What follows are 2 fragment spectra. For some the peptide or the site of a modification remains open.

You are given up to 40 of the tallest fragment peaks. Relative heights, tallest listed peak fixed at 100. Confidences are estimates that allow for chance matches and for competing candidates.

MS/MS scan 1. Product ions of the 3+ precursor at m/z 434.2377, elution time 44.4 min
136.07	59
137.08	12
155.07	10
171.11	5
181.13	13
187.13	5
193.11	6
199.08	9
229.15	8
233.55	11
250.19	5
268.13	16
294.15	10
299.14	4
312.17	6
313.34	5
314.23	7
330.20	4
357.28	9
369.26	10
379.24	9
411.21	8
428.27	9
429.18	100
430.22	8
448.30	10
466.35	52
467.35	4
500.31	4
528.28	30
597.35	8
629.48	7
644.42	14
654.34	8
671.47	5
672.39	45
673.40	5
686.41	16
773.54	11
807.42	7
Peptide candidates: {"R[Label:13C(6)15N(4)]FDVSGYPTLK[Label:13C(6)15N(2)]": 0.50, "R[Label:13C(6)15N(4)]FDVSGYPTIK[Label:13C(6)15N(2)]": 0.50}
Leucine and isoleucine cannot be told apart here.
Peak labels (best match): 136.07 (Imm-Y), 155.07 (y1), 250.19 (y2-H2O), 268.13 (y2), 299.14 (b5-H2O++), 314.23 (b2), 369.26 (y3), 411.21 (b3-H2O), 429.18 (b3), 430.22 (b3 M+1), 448.30 (y4-H2O), 466.35 (y4), 467.35 (y4 M+1), 500.31 (a4), 528.28 (b4), 597.35 (b5-H2O), 629.48 (y5), 654.34 (b6-H2O), 672.39 (b6), 673.40 (b6 M+1), 686.41 (y6), 773.54 (y7)

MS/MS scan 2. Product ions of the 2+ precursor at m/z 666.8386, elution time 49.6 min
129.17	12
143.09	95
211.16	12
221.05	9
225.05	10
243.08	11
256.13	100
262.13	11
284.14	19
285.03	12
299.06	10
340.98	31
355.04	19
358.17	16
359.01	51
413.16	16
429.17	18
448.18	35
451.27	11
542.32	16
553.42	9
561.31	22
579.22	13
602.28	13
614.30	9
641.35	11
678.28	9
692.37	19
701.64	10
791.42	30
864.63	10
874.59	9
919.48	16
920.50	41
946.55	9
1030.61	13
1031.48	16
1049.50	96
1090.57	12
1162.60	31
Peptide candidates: {"[Carbamidomethyl]-LIEEVMIGEDK": 0.80}
Peak labels: 129.17 (y1-H2O), 143.09 (a1), 256.13 (a2), 262.13 (y2), 284.14 (b2), 413.16 (b3), 448.18 (y4), 542.32 (b4), 561.31 (y5), 641.35 (b5), 692.37 (y6), 791.42 (y7), 920.50 (y8), 1031.48 (y9-H2O), 1049.50 (y9), 1162.60 (y10)

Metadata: The origin of the sample is Homo sapiens. Conditions of this sample: strain: HEK293 Flp-In T-REx; material: whole cell lysate; medium: SILAC DMEM high glucose with 10% dialyzed FBS; time: 72 h after siRNA transfection; silac mix: TRABD siRNA versus non-targeting siRNA. The digest was prepared with trypsin. Peptides were fragmented with HCD and the spectra were recorded on Orbitrap Ascend. Fragment tolerance: 0.5 m/z.